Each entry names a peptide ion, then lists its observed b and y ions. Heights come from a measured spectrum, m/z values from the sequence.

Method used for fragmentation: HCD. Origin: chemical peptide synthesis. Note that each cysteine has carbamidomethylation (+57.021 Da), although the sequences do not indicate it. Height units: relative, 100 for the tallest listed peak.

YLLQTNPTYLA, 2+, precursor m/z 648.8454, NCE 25
pic 1094.552 intensité 100 (b(9)) | pic 931.488 intensité 63 (b(8)) | pic 733.388 intensité 34 (b(6)) | pic 564.303 intensité 44 (y(5)) |
pic 518.297 intensité 34 (b(4)) | pic 277.155 intensité 41 (b(2)) | pic 203.139 intensité 100 (y(2))

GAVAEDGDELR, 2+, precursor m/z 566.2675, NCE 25
pic 1003.469 intensité 7 (y(9)) | pic 957.416 intensité 1 (b(10)) | pic 904.401 intensité 100 (y(8)) | pic 844.332 intensité 1 (b(9)) |
pic 833.364 intensité 75 (y(7)) | pic 715.289 intensité 1 (b(8)) | pic 704.321 intensité 54 (y(6)) | pic 600.262 intensité 1 (b(7)) |
pic 589.294 intensité 27 (y(5)) | pic 543.241 intensité 4 (b(6)) | pic 537.757 intensité 1 (y(10) 2+) | pic 532.273 intensité 3 (y(4)) |
pic 502.238 intensité 37 (y(9) 2+) | pic 452.704 intensité 10 (y(8) 2+) | pic 428.214 intensité 10 (b(5)) | pic 417.246 intensité 5 (y(3)) |
pic 417.185 intensité 2 (y(7) 2+) | pic 352.664 intensité 1 (y(6) 2+) | pic 299.171 intensité 24 (b(4)) | pic 288.203 intensité 6 (y(2)) |
pic 228.134 intensité 63 (b(3)) | pic 175.119 intensité 5 (y(1)) | pic 129.066 intensité 5 (b(2))

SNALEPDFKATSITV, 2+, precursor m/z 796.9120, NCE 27
pic 1391.742 intensité 2 (y(13)) | pic 1374.690 intensité 5 (b(13)) | pic 1320.705 intensité 4 (y(12)) | pic 1261.606 intensité 4 (b(12)) |
pic 1207.620 intensité 14 (y(11)) | pic 1174.574 intensité 4 (b(11)) | pic 1078.578 intensité 69 (y(10)) | pic 1073.526 intensité 2 (b(10)) |
pic 1002.489 intensité 1 (b(9)) | pic 981.525 intensité 2 (y(9)) | pic 874.394 intensité 2 (b(8)) | pic 866.498 intensité 6 (y(8)) |
pic 738.372 intensité 4 (b(14) 2+) | pic 727.326 intensité 1 (b(7)) | pic 719.430 intensité 3 (y(7)) | pic 687.849 intensité 1 (b(13) 2+) |
pic 631.307 intensité 3 (b(12) 2+) | pic 612.299 intensité 1 (b(6)) | pic 604.314 intensité 1 (y(11) 2+) | pic 591.335 intensité 1 (y(6)) |
pic 587.791 intensité 1 (b(11) 2+) | pic 539.793 intensité 5 (y(10) 2+) | pic 537.267 intensité 1 (b(10) 2+) | pic 520.298 intensité 1 (y(5)) |
pic 515.246 intensité 32 (b(5)) | pic 419.250 intensité 1 (y(4)) | pic 386.203 intensité 36 (b(4)) | pic 332.218 intensité 2 (y(3)) |
pic 273.119 intensité 100 (b(3)) | pic 219.134 intensité 46 (y(2)) | pic 202.082 intensité 37 (b(2)) | pic 118.086 intensité 2 (y(1))

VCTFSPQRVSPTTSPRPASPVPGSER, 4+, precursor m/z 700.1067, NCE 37
pic 1249.665 intensité 1 (y(12)) | pic 1077.542 intensité 1 (b(20) 2+) | pic 1029.015 intensité 1 (b(19) 2+) | pic 996.511 intensité 18 (y(10)) |
pic 989.527 intensité 1 (y(19) 2+) | pic 976.467 intensité 1 (b(8)) | pic 911.476 intensité 8 (y(18) 2+) | pic 900.117 intensité 30 (y(25) 3+) |
pic 899.458 intensité 3 (y(9)) | pic 861.942 intensité 12 (y(17) 2+) | pic 846.773 intensité 100 (y(24) 3+) | pic 832.088 intensité 9 (b(24) 3+) |
pic 828.421 intensité 4 (y(8)) | pic 818.426 intensité 28 (y(16) 2+) | pic 813.091 intensité 43 (y(23) 3+) | pic 803.078 intensité 2 (b(23) 3+) |
pic 769.900 intensité 6 (y(15) 2+) | pic 764.068 intensité 34 (y(22) 3+) | pic 741.389 intensité 9 (y(7)) | pic 735.057 intensité 30 (y(21) 3+) |
pic 719.376 intensité 7 (y(14) 2+) | pic 702.707 intensité 1 (y(20) 3+) | pic 668.852 intensité 4 (y(13) 2+) | pic 660.020 intensité 2 (y(19) 3+) |
pic 644.336 intensité 1 (y(6)) | pic 625.336 intensité 6 (y(12) 2+) | pic 601.305 intensité 1 (b(16) 3+) | pic 545.268 intensité 21 (y(5)) |
pic 498.759 intensité 2 (y(10) 2+) | pic 488.737 intensité 1 (b(8) 2+) | pic 448.215 intensité 3 (y(4)) | pic 414.714 intensité 1 (y(8) 2+) |
pic 391.194 intensité 1 (y(3)) | pic 361.154 intensité 5 (b(3)) | pic 304.162 intensité 1 (y(2)) | pic 273.138 intensité 5 (y(5) 2+) |
pic 260.106 intensité 24 (b(2)) | pic 175.119 intensité 22 (y(1))

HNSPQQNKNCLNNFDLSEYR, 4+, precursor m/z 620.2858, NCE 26
pic 929.436 intensité 18 (y(7)) | pic 906.398 intensité 25 (b(15) 2+) | pic 782.368 intensité 100 (y(6)) | pic 775.350 intensité 25 (b(13) 2+) |
pic 718.328 intensité 21 (b(12) 2+) | pic 692.311 intensité 5 (b(6)) | pic 667.341 intensité 58 (y(5)) | pic 661.307 intensité 21 (b(11) 2+) |
pic 604.765 intensité 29 (b(10) 2+) | pic 566.258 intensité 13 (b(14) 3+) | pic 564.253 intensité 15 (b(5)) | pic 554.257 intensité 81 (y(4)) |
pic 524.750 intensité 5 (b(9) 2+) | pic 517.236 intensité 18 (b(13) 3+) | pic 467.225 intensité 25 (y(3)) | pic 403.512 intensité 4 (b(10) 3+) |
pic 346.659 intensité 5 (b(6) 2+) | pic 339.141 intensité 11 (b(3)) | pic 338.182 intensité 19 (y(2)) | pic 334.174 intensité 5 (y(5) 2+) |
pic 282.630 intensité 15 (b(5) 2+) | pic 252.109 intensité 8 (b(2)) | pic 175.119 intensité 4 (y(1))

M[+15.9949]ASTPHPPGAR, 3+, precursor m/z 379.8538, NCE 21
pic 731.395 intensité 4 (y(7)) | pic 641.271 intensité 8 (b(6)) | pic 634.342 intensité 3 (y(6)) | pic 504.212 intensité 2 (b(5)) |
pic 497.283 intensité 58 (y(5)) | pic 495.759 intensité 31 (y(10) 2+) | pic 460.241 intensité 41 (y(9) 2+) | pic 416.725 intensité 6 (y(8) 2+) |
pic 400.230 intensité 25 (y(4)) | pic 366.201 intensité 49 (y(7) 2+) | pic 321.139 intensité 7 (b(6) 2+) | pic 317.675 intensité 11 (y(6) 2+) |
pic 249.145 intensité 100 (y(5) 2+) | pic 219.080 intensité 12 (b(2)) | pic 200.619 intensité 3 (y(4) 2+) | pic 175.119 intensité 2 (y(1))

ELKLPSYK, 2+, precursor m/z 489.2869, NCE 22
pic 831.461 intensité 6 (b(7)) | pic 735.440 intensité 47 (y(6)) | pic 668.398 intensité 2 (b(6)) | pic 607.345 intensité 44 (y(5)) |
pic 494.261 intensité 100 (y(4)) | pic 484.313 intensité 12 (b(4)) | pic 424.766 intensité 78 (y(7) 2+) | pic 397.208 intensité 4 (y(3)) |
pic 371.229 intensité 5 (b(3)) | pic 368.224 intensité 31 (y(6) 2+) | pic 310.176 intensité 7 (y(2)) | pic 243.134 intensité 16 (b(2)) |
pic 147.113 intensité 21 (y(1))

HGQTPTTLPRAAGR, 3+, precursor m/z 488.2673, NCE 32
pic 1039.601 intensité 2 (y(10)) | pic 841.500 intensité 1 (y(8)) | pic 663.368 intensité 100 (y(13) 2+) | pic 644.841 intensité 1 (b(13) 2+) |
pic 634.857 intensité 27 (y(12) 2+) | pic 627.369 intensité 2 (y(6)) | pic 622.294 intensité 1 (b(6)) | pic 570.828 intensité 19 (y(11) 2+) |
pic 545.294 intensité 1 (b(10) 2+) | pic 520.304 intensité 26 (y(10) 2+) | pic 471.778 intensité 1 (y(9) 2+) | pic 424.194 intensité 3 (b(4)) |
pic 421.254 intensité 1 (y(8) 2+) | pic 374.215 intensité 2 (y(4)) | pic 370.730 intensité 1 (y(7) 2+) | pic 323.146 intensité 3 (b(3)) |
pic 314.188 intensité 1 (y(6) 2+) | pic 303.178 intensité 1 (y(3)) | pic 195.088 intensité 20 (b(2)) | pic 175.119 intensité 2 (y(1))

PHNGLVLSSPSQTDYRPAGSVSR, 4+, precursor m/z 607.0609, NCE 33
pic 904.450 intensité 12 (y(17) 2+) | pic 847.908 intensité 47 (y(16) 2+) | pic 818.452 intensité 6 (b(8)) | pic 804.392 intensité 26 (y(15) 2+) |
pic 760.876 intensité 100 (y(14) 2+) | pic 731.420 intensité 10 (b(7)) | pic 712.350 intensité 53 (y(13) 2+) | pic 673.363 intensité 16 (y(7)) |
pic 668.834 intensité 18 (y(12) 2+) | pic 618.336 intensité 52 (b(6)) | pic 604.805 intensité 20 (y(11) 2+) | pic 554.281 intensité 8 (y(10) 2+) |
pic 519.267 intensité 33 (b(5)) | pic 507.587 intensité 28 (y(14) 3+) | pic 496.767 intensité 62 (y(9) 2+) | pic 409.730 intensité 4 (b(8) 2+) |
pic 406.183 intensité 5 (b(4)) | pic 309.672 intensité 8 (b(6) 2+) | pic 235.119 intensité 14 (b(2)) | pic 175.119 intensité 20 (y(1))

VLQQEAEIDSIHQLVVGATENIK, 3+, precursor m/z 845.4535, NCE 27
pic 1736.954 intensité 2 (y(16)) | pic 1623.870 intensité 4 (y(15)) | pic 1508.843 intensité 3 (y(14)) | pic 1421.811 intensité 2 (y(13)) |
pic 1363.685 intensité 4 (b(12)) | pic 1308.727 intensité 17 (y(12)) | pic 1218.142 intensité 4 (y(22) 2+) | pic 1171.668 intensité 16 (y(11)) |
pic 1161.600 intensité 28 (y(21) 2+) | pic 1097.571 intensité 80 (y(20) 2+) | pic 1081.060 intensité 3 (b(20) 2+) | pic 1043.609 intensité 24 (y(10)) |
pic 1033.542 intensité 73 (y(19) 2+) | pic 969.021 intensité 100 (y(18) 2+) | pic 933.502 intensité 48 (y(17) 2+) | pic 930.525 intensité 36 (y(9)) |
pic 911.483 intensité 6 (b(8)) | pic 901.986 intensité 2 (b(16) 2+) | pic 868.981 intensité 51 (y(16) 2+) | pic 852.452 intensité 5 (b(15) 2+) |
pic 831.457 intensité 65 (y(8)) | pic 812.439 intensité 60 (y(15) 2+) | pic 802.918 intensité 9 (b(14) 2+) | pic 798.399 intensité 8 (b(7)) |
pic 754.925 intensité 22 (y(14) 2+) | pic 746.376 intensité 11 (b(13) 2+) | pic 732.389 intensité 76 (y(7)) | pic 711.409 intensité 4 (y(13) 2+) |
pic 675.367 intensité 12 (y(6)) | pic 669.357 intensité 9 (b(6)) | pic 654.867 intensité 32 (y(12) 2+) | pic 604.330 intensité 16 (y(5)) |
pic 598.320 intensité 27 (b(5)) | pic 503.282 intensité 8 (y(4)) | pic 469.277 intensité 21 (b(4)) | pic 416.232 intensité 5 (y(8) 2+) |
pic 374.240 intensité 13 (y(3)) | pic 341.218 intensité 69 (b(3)) | pic 338.187 intensité 1 (y(6) 2+) | pic 260.197 intensité 8 (y(2)) |
pic 213.160 intensité 73 (b(2)) | pic 147.113 intensité 9 (y(1))

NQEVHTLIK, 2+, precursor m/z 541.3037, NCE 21
pic 935.495 intensité 38 (b(8)) | pic 839.499 intensité 100 (y(7)) | pic 822.410 intensité 16 (b(7)) | pic 710.456 intensité 35 (y(6)) |
pic 709.326 intensité 7 (b(6)) | pic 611.388 intensité 32 (y(5)) | pic 608.279 intensité 13 (b(5)) | pic 484.282 intensité 21 (y(8) 2+) |
pic 474.329 intensité 18 (y(4)) | pic 471.220 intensité 18 (b(4)) | pic 373.281 intensité 4 (y(3)) | pic 372.151 intensité 23 (b(3)) |
pic 260.197 intensité 10 (y(2)) | pic 243.109 intensité 62 (b(2)) | pic 147.113 intensité 27 (y(1))

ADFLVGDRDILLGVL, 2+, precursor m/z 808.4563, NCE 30
pic 1484.811 intensité 3 (b(14)) | pic 1429.841 intensité 1 (y(13)) | pic 1385.742 intensité 95 (b(13)) | pic 1328.721 intensité 42 (b(12)) |
pic 1282.773 intensité 5 (y(12)) | pic 1215.637 intensité 91 (b(11)) | pic 1169.689 intensité 26 (y(11)) | pic 1102.553 intensité 58 (b(10)) |
pic 1070.620 intensité 47 (y(10)) | pic 1013.599 intensité 4 (y(9)) | pic 989.469 intensité 32 (b(9)) | pic 898.572 intensité 4 (y(8)) |
pic 874.442 intensité 3 (b(8)) | pic 693.375 intensité 6 (b(13) 2+) | pic 664.864 intensité 3 (b(12) 2+) | pic 608.322 intensité 15 (b(11) 2+) |
pic 603.314 intensité 4 (b(6)) | pic 551.780 intensité 18 (b(10) 2+) | pic 546.292 intensité 18 (b(5)) | pic 514.360 intensité 4 (y(5)) |
pic 495.238 intensité 11 (b(9) 2+) | pic 447.224 intensité 42 (b(4)) | pic 401.276 intensité 15 (y(4)) | pic 334.140 intensité 100 (b(3)) |
pic 288.192 intensité 17 (y(3)) | pic 231.170 intensité 50 (y(2)) | pic 187.071 intensité 8 (b(2)) | pic 132.102 intensité 27 (y(1))

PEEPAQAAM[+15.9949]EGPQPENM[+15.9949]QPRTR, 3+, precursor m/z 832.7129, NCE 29
pic 1135.518 intensité 17 (y(20) 2+) | pic 1070.997 intensité 39 (y(19) 2+) | pic 1022.470 intensité 7 (y(18) 2+) | pic 986.952 intensité 11 (y(17) 2+) |
pic 922.923 intensité 18 (y(16) 2+) | pic 887.404 intensité 17 (y(15) 2+) | pic 778.368 intensité 9 (y(13) 2+) | pic 723.331 intensité 5 (b(7)) |
pic 713.846 intensité 21 (y(12) 2+) | pic 685.336 intensité 6 (y(11) 2+) | pic 652.294 intensité 11 (b(6)) | pic 572.780 intensité 15 (y(9) 2+) |
pic 524.235 intensité 7 (b(5)) | pic 459.732 intensité 6 (y(7) 2+) | pic 356.145 intensité 100 (b(3)) | pic 227.103 intensité 97 (b(2)) |
pic 175.119 intensité 9 (y(1))

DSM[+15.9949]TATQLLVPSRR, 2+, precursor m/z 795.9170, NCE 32
pic 1241.732 intensité 2 (y(11)) | pic 1140.685 intensité 4 (y(10)) | pic 1069.648 intensité 10 (y(9)) | pic 977.461 intensité 4 (b(9)) |
pic 968.600 intensité 7 (y(8)) | pic 864.377 intensité 9 (b(8)) | pic 840.541 intensité 9 (y(7)) | pic 751.293 intensité 3 (b(7)) |
pic 738.404 intensité 100 (y(13) 2+) | pic 727.457 intensité 18 (y(6)) | pic 694.888 intensité 5 (y(12) 2+) | pic 623.234 intensité 3 (b(6)) |
pic 621.370 intensité 14 (y(11) 2+) | pic 614.373 intensité 14 (y(5)) | pic 570.846 intensité 36 (y(10) 2+) | pic 535.327 intensité 12 (y(9) 2+) |
pic 522.186 intensité 5 (b(5)) | pic 515.305 intensité 44 (y(4)) | pic 484.804 intensité 13 (y(8) 2+) | pic 451.149 intensité 7 (b(4)) |
pic 420.774 intensité 3 (y(7) 2+) | pic 418.252 intensité 2 (y(3)) | pic 350.102 intensité 8 (b(3)) | pic 331.220 intensité 2 (y(2)) |
pic 203.066 intensité 3 (b(2)) | pic 175.119 intensité 53 (y(1))